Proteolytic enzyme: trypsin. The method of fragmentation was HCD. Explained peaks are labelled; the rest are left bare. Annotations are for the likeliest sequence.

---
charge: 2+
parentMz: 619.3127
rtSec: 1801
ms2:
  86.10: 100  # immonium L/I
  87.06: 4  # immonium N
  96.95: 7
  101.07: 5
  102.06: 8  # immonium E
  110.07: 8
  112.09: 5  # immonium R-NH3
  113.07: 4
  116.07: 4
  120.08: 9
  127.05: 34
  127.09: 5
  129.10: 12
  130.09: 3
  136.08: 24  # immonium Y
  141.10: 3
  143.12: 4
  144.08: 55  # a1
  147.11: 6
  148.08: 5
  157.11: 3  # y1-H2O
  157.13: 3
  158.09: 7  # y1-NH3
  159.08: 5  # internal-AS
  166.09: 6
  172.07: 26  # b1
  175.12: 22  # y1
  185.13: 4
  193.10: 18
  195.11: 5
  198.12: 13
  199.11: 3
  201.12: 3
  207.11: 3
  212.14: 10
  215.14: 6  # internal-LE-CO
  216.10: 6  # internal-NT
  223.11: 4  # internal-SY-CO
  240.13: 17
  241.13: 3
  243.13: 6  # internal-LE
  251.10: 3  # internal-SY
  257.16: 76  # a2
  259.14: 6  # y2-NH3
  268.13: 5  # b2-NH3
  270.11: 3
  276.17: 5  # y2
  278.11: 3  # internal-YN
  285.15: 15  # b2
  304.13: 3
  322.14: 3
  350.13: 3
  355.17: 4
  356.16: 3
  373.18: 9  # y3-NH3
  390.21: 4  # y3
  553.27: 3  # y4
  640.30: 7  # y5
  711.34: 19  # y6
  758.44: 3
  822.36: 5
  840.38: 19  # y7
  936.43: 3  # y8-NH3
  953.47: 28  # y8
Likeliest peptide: [Carbamidomethyl]-NILEASYNTR (prob. 90%)
Mods: carbamidomethylation on the N-terminus | Formula: C52H84N16O19 | Mass error: +0.8 ppm | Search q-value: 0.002 | Precursor neutral mass: 1236.611 Da | Order taken from the database: none